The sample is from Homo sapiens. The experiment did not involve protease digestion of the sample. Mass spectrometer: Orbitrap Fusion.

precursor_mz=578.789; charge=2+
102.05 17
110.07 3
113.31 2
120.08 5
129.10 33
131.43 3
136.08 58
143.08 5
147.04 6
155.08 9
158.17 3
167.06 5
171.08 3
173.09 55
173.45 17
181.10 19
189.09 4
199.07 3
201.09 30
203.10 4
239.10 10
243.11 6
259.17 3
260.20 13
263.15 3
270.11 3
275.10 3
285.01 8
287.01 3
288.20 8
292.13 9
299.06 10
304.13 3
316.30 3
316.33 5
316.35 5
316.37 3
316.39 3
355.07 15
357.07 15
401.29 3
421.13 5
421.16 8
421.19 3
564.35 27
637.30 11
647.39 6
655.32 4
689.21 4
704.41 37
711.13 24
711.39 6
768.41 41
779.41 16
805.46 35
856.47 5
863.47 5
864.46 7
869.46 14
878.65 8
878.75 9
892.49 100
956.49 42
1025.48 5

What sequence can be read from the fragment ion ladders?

The precursor has m/z 578.789 and charge 2+, which gives a neutral mass of 1155.563 Da.

Take water plus a proton (19.018) as the start and read the y series from the C-terminus:
y2 288.20: +269.18 = a gap that fits L/I + R (order open)
y3 401.29: +113.09 = L/I
y4 564.35: +163.06 = Y
y5 711.39: +147.04 = M(+15.99)
y6 768.41: +57.02 = G
y7 869.46: +101.05 = T
y8 956.49: +87.03 = S
The last y ion falls 200.08 short of MH+, which corresponds to a gap that fits A + E, or C + P (order open)

b series, read from the N-terminus, beginning at a proton (1.007):
b2 201.09: +200.08 = a gap that fits A + E (order open)
b ion 1025.48: +824.39 = an unread stretch
(MH+ - H2O) less the final b ion: 113.08 = L/I

Between the cleavages of b 1025.48 and y 288.20, by the precursor mass: 156.10 = R

What the steps support is [200.08 Da]STGM(+15.99)YLRL; they leave the rest open. Mass does not tell L from I, so L stands for either.

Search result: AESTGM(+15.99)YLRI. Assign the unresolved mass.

200.08 Da is AE, whose residues add up to 200.080.
Peptide mass: 1155.559 Da (calculated).

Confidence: 0.99
Peak identities:
| m/z | ion |
|---|---|
| 102.05 | immonium E |
| 136.08 | immonium Y |
| 173.09 | a2 |
| 201.09 | b2 |
| 270.11 | b3-H2O |
| 288.20 | y2 |
| 401.29 | y3 |
| 564.35 | y4 |
| 647.39 | y5-CH4SO |
| 704.41 | y6-CH4SO |
| 711.39 | y5 |
| 768.41 | y6 |
| 805.46 | y7-CH4SO |
| 869.46 | y7 |
| 892.49 | y8-CH4SO |
| 956.49 | y8 |
| 1025.48 | b9 |